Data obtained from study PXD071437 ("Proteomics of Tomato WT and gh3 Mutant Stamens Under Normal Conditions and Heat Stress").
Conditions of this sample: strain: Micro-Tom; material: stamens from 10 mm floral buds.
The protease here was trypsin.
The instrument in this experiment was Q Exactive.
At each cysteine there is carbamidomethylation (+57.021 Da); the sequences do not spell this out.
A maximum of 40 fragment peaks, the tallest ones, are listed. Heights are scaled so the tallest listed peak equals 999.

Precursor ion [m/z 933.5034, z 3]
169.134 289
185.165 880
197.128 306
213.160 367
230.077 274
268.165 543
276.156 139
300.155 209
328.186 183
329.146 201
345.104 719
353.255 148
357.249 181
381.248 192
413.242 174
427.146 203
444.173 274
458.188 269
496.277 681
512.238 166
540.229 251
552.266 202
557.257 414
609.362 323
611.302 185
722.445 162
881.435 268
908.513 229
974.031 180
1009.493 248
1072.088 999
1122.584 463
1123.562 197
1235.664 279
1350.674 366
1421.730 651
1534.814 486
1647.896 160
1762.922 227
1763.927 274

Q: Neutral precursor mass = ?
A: 2797.488 Da, i.e. (m/z − 1.00728) × 3.

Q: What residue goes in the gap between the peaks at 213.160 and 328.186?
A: Peak-to-peak difference 115.026; matches aspartate (D), residue mass 115.027.

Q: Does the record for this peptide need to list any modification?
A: No, nothing to report.

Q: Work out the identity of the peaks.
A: 276.156 y(2) +EK | 552.266 y(4) +FE | 881.435 y(7) +NSK | 1009.493 y(8) +Q | 1122.584 y(9) +L | 1235.664 y(10) +I | 1421.730 y(12) +AD | 1534.814 y(13) +L | 1647.896 y(14) +I | 1762.922 y(15) +D | 974.031 y(17)^2 +AL | 1072.088 y(19)^2 +PV | 213.160 b(2) +VL | 328.186 b(3) +D | 557.257 b(5) +ND | 540.229 b(5)-17 | 185.165 a(2) | 169.134 int VP-28 | 197.128 int VP | 230.077 int DN | 268.165 int PVA | 300.155 int ALD | 329.146 int NDV | 345.104 int DND | 381.248 int PVAL | 413.242 int ALDI | 444.173 int DNDV | 458.188 int LDND | 496.277 int PVALD | 609.362 int PVALDI | 1763.927 y(15) M+1

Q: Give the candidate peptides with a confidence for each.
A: VLDNDVPVALDILADILQNSKFEEK
Confidence: 0.99